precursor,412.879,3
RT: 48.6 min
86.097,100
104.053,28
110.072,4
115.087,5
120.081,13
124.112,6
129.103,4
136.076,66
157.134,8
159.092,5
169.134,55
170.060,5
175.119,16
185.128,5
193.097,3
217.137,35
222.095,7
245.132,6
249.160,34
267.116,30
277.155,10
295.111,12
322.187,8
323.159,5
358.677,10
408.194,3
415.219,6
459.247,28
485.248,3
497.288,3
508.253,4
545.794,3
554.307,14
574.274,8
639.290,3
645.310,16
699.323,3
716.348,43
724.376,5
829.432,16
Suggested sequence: IMYLAADHFR (very high, 99%)
Chemical formula: C57H85N15O14S
Intensity explained: 80%
Bond coverage: 8 of 9
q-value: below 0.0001
Protein: FAD/NAD(P)-binding domain-containing protein (MXAN_0181, Q1DFV9)
Position in protein: 210-219
Protein's organism: Myxococcus xanthus
Measured neutral mass: 1235.615 Da
Stretches of unproven order: I1-M2
Peak annotations: 86.097 imm(L/I), 104.053 imm(M), 110.072 imm(H), 120.081 imm(F), 136.076 imm(Y), 157.134 internal LA-28, 175.119 y1, 185.128 internal LA, 217.137 a2, 245.132 b2, 249.160 internal YL-28, 267.116 internal MY-28, 277.155 internal YL, 295.111 internal MY, 322.187 y2, 323.159 y5^2+, 358.677 y6^2+, 408.194 b3, 415.219 y7^2+, 459.247 y3, 574.274 y4, 645.310 y5, 699.323 y6-17, 716.348 y6, 829.432 y7

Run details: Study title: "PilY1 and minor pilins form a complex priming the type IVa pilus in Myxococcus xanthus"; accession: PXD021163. This one is from Myxococcus xanthus DK 1622. Digestion protease: trypsin. Acquired on Q Exactive.